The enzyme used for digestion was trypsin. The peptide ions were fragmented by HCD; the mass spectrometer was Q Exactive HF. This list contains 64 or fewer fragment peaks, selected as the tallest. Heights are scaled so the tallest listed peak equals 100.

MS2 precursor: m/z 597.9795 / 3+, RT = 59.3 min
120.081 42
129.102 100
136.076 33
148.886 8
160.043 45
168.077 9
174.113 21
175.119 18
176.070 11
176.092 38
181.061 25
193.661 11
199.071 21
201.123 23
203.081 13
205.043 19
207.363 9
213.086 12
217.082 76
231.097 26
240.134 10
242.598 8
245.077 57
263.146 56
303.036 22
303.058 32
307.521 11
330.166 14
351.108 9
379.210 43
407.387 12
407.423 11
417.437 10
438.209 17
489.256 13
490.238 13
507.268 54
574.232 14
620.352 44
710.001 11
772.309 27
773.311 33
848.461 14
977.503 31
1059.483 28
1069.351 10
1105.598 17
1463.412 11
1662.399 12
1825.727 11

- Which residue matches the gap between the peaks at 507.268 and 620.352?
  Between the peaks lies a gap of 113.084, matching leucine or isoleucine (L/I), for which the residue mass is 113.084.

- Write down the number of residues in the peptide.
  Peptide length = 15 residues.

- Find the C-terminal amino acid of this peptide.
  It is arginine (R).

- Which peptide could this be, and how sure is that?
  DETEVLKEDIIQGFR
Assignment confidence: high

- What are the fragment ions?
  217.08 a2, 245.08 b2, 507.27 y4, 620.35 y5, 379.21 y3, 120.08 imm. F, 977.50 y8, 1059.48 b9, 175.12 y1, 1105.60 y9, 848.46 y7, 574.23 b5, 330.17 internal TEV, 490.24 y4-NH3, 489.26 y8^2

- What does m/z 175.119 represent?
  The peak at m/z 175.119 comes from y1, that is, the last residue (R), charge 1+.

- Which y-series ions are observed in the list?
  y1, y3, y4, y5, y7, y8 and y9.

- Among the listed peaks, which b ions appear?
  b2, b5 and b9.